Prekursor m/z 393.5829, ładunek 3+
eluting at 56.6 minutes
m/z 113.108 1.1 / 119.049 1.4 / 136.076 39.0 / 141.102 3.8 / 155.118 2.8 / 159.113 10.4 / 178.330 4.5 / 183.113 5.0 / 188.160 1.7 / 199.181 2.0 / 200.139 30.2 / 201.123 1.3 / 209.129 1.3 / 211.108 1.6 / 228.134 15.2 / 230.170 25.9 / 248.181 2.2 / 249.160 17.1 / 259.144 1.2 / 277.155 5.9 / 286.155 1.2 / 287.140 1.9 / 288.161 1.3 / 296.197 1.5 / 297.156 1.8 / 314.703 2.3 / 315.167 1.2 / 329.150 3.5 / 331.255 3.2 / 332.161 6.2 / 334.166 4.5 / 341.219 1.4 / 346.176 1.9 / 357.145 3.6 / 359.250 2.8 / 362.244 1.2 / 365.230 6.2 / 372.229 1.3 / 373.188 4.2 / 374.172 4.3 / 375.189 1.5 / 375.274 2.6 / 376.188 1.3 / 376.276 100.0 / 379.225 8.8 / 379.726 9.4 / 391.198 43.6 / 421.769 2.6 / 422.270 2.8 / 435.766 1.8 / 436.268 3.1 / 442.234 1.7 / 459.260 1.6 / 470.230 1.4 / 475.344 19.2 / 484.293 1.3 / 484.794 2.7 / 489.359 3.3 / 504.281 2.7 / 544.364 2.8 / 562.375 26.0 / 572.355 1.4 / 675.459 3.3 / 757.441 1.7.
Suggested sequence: NLYIISVK[TMT6plex]
Chance of being right: 0.99
Modified residues: a TMT 6/10/11-plex tag on K8
Molecular formula: C53[13C]4H96N11[15N]O14
Explained intensity: 74%
Bonds covered: 6 of 7
What each peak is: y1 at 376.28; y2 at 475.34; y3 at 562.38; y4 at 675.46; b2 at 228.13; b3 at 391.20; b4 at 504.28; y1-NH3 at 359.25; y3-H2O at 544.36; b2-NH3 at 211.11; b3-H2O at 373.19; b3-NH3 at 374.17; a2 at 200.14; internal-IS-H2O at 183.11; internal-IS at 201.12; internal-LY-CO at 249.16; internal-LY at 277.16; imm. Y at 136.08; intact tag at 230.17

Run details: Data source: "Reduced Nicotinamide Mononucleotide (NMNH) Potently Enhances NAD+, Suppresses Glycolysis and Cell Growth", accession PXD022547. This one is from Homo sapiens. Recorded for this sample: material: cultured cells. Digestion: trypsin. Fragment spectra were generated by HCD and measured on Orbitrap Fusion Lumos.